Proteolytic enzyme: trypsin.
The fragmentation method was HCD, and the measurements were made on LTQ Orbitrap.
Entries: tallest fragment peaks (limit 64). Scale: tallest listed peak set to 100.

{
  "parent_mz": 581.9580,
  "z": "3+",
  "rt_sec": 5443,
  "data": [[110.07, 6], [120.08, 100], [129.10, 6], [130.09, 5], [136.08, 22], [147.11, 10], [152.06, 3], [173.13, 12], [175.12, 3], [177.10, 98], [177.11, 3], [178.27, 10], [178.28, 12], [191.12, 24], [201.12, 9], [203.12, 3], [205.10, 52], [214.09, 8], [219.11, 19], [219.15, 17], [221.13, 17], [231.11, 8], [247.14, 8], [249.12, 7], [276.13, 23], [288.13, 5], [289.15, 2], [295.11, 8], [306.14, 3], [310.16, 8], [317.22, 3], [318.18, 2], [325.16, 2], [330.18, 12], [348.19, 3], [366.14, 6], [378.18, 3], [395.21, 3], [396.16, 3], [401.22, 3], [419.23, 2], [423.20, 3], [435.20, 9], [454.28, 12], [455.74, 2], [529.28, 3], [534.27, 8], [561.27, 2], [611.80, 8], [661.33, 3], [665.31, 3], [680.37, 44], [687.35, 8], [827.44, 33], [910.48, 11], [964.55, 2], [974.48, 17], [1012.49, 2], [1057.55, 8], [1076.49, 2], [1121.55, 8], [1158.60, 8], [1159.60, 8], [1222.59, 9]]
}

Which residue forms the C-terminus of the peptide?
K, that is, lysine.

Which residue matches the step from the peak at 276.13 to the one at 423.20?
For a gap of 147.07, the match is phenylalanine (F), with residue mass 147.07.

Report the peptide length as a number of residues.
15 residues long.

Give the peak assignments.
  110.07 immonium H
  120.08 immonium F
  129.10 y1-18
  130.09 y1-17
  147.11 y1
  173.13 internal-VT-28
  177.10 a2
  191.12 internal-FA-28
  201.12 internal-VT
  205.10 b2
  219.11 internal-FA
  219.15 internal-FV-28
  221.13 internal-TF-28
  231.11 internal-TF-18
  247.14 internal-FV
  249.12 internal-TF
  276.13 b3
  295.11 internal-FM(+15.99)
  317.22 y3
  318.18 internal-AFV
  330.18 internal-FVT-18
  348.19 internal-FVT
  395.21 a4
  396.16 internal-TFM(+15.99)
  419.23 internal-AFVT
  423.20 b4
  435.20 internal-PEHA
  454.28 y4
  529.28 y9-64^2
  534.27 internal-PEHAV
  561.27 y9^2
  611.80 y10^2
  661.33 y11^2
  680.37 y6
  827.44 y7
  910.48 y8-64
  974.48 y8
  1057.55 y9-64
  1121.55 y9
  1158.60 y10-64
  1159.60 y10-64+i
  1222.59 y10

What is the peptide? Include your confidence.
GFAFVTFM(+15.99)FPEHAVK
Confidence: 99%